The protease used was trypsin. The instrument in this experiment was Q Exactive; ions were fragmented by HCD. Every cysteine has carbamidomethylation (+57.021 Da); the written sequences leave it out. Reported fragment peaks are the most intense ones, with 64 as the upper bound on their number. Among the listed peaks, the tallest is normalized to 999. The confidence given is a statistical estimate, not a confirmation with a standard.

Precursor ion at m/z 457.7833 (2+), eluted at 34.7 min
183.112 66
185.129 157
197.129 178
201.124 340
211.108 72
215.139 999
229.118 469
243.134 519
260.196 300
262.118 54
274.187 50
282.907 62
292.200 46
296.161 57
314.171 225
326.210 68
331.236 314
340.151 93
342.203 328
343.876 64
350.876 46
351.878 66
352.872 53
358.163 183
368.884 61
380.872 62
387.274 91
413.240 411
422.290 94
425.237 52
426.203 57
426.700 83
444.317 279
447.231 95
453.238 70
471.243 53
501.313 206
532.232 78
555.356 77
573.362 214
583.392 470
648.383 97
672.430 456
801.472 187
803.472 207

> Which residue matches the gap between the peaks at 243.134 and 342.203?
The gap comes to 99.069. The residue that fits is valine (V), residue mass 99.068.

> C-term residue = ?
Residue: lysine (K).

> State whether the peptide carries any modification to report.
None.

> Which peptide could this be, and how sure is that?
LEVEIAIK - secure, 99%

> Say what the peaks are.
IA internal 185.129
EV-28 internal 201.124
EV-18 internal 211.108
a2 215.139
EV internal 229.118
b2 243.134
y2 260.196
EIA-18 internal 296.161
EIA internal 314.171
y3 331.236
EVE-18 internal 340.151
b3 342.203
EVE internal 358.163
VEIA internal 413.240
y4 444.317
b4-18 453.238
b4 471.243
y5-18 555.356
y5 573.362
y6 672.430
y7 801.472

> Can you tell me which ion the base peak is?
m/z 215.139, ion a2, the first 2 residues (LE), charge 1+, minus CO.

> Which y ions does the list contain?
y2, y3, y4, y5, y6 and y7.